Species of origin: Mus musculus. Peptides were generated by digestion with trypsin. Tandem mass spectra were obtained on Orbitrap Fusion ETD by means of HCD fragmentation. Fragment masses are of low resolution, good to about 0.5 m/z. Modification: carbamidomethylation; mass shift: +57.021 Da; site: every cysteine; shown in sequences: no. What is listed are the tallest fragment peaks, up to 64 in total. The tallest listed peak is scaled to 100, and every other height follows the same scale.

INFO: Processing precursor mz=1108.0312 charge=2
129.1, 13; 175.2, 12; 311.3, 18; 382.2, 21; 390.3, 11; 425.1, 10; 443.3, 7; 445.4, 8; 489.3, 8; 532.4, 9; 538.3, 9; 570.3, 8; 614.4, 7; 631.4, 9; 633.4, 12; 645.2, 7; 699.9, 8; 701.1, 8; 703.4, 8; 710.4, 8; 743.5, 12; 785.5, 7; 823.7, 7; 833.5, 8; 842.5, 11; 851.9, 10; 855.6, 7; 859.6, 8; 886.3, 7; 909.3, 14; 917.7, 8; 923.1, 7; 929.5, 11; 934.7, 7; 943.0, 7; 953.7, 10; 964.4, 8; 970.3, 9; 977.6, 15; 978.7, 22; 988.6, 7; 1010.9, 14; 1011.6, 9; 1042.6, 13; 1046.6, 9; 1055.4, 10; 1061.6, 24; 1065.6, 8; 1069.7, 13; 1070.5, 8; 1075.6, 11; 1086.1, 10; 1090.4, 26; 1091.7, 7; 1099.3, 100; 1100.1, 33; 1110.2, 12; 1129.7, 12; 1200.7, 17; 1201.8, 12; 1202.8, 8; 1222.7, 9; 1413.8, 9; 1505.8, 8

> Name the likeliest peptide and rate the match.
(-17.03)-QQAAMGSQGNLSAEVEQATRR
Confidence: firm, 99%

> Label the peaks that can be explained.
175.2 [y1], 311.3 [b3], 382.2 [b4], 570.3 [b6], 614.4 [y5-NH3], 631.4 [y5], 743.5 [y6-NH3], 785.5 [b8], 823.7 [y15²⁺], 842.5 [b9], 859.6 [y7], 917.7 [y17²⁺], 988.6 [y8], 1042.6 [y9-NH3], 1069.7 [b11], 1070.5 [b11 isotope], 1099.3 [parent-H2O²⁺], 1129.7 [y10-NH3], 1413.8 [y13-NH3]

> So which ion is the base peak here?
Ion parent-H2O²⁺ is the peak at m/z 1099.3: the whole peptide after loss of water.